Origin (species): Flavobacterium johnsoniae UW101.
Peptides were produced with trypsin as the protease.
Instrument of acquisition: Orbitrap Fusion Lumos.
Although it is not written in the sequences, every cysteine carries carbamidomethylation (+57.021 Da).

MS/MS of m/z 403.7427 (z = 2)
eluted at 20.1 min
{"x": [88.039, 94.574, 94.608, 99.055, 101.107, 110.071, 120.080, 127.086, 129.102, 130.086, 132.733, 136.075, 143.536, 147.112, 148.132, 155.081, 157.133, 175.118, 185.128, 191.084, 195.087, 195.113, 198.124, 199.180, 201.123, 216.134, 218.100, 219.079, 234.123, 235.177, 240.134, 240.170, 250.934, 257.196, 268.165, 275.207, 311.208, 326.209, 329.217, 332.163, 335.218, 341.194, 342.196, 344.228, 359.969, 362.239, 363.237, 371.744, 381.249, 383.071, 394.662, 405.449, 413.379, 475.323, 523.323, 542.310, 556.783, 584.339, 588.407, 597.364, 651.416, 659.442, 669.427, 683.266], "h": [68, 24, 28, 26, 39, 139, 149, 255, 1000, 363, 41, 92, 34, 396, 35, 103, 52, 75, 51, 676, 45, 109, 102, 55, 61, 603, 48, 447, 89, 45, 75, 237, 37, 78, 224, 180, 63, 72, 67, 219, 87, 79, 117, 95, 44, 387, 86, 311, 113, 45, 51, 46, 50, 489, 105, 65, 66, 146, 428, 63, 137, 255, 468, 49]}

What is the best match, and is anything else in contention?
M[Oxidation]ALLSKK
Confidence: 99%

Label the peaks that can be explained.
- y1, 147.112
- y2, 275.207
- y3, 362.239
- y4, 475.323
- y5, 588.407
- y6, 659.442
- b2, 219.079
- b3, 332.163
- y1-H2O, 129.102
- y1-NH3, 130.086
- y2-H2O, 257.196
- y3-H2O, 344.228
- b2-CH4SO, 155.081
- b3-CH4SO, 268.165
- b4-CH4SO, 381.249
- a2, 191.084
- parent-CH4SO²⁺, 371.744
- internal LSK-H2O, 311.208
- internal LSK, 329.217
- K immonium, 101.107

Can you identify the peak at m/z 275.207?
Assignment for m/z 275.207: y2, i.e. the last 2 residues (KK), charge 1+.